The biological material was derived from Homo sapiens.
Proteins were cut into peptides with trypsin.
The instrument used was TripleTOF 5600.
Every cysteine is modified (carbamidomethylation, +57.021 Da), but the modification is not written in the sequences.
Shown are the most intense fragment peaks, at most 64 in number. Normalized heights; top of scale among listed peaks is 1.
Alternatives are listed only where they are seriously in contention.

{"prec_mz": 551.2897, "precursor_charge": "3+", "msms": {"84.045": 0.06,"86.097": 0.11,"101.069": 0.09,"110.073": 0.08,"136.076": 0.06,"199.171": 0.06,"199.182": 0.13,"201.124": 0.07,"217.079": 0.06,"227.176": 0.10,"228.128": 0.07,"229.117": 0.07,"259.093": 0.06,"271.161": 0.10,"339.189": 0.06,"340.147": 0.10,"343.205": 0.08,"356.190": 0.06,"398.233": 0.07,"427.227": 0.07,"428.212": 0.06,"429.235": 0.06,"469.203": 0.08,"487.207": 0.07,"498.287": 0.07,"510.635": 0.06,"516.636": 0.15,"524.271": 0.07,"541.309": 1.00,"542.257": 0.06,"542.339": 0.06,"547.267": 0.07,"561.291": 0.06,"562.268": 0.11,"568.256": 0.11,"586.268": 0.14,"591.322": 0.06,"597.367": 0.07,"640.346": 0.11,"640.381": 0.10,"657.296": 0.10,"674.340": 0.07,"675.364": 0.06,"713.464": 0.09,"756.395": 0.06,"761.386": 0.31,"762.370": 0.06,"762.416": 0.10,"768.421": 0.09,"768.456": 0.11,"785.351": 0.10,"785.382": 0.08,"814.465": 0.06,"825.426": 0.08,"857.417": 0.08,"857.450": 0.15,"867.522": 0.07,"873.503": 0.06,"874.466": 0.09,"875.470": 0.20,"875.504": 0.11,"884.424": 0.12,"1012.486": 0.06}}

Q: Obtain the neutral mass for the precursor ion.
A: The value is 1650.847 Da, the product of (m/z − 1.00728) and 3.

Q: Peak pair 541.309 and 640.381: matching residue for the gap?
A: The gap equals 99.072 and corresponds to valine (V), which has a residue mass of 99.068.

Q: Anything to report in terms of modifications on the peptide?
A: No, nothing to report.

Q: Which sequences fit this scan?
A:
1. EEVEVAQVQVPTPAR [99%]

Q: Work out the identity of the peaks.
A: 343.205 is y3 | 541.309 is y5 | 271.161 is y5++ | 640.381 is y6 | 498.287 is y9++ | 259.093 is b2 | 487.207 is b4 | 586.268 is b5 | 657.296 is b6 | 785.382 is b7 | 884.424 is b8 | 1012.486 is b9 | 427.227 is y4-NH3 | 340.147 is b3-H2O | 568.256 is b5-H2O | 428.212 is int(EVAQ) | 84.045 is E-H2O immonium

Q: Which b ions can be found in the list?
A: b2, b4, b5, b6, b7, b8 and b9.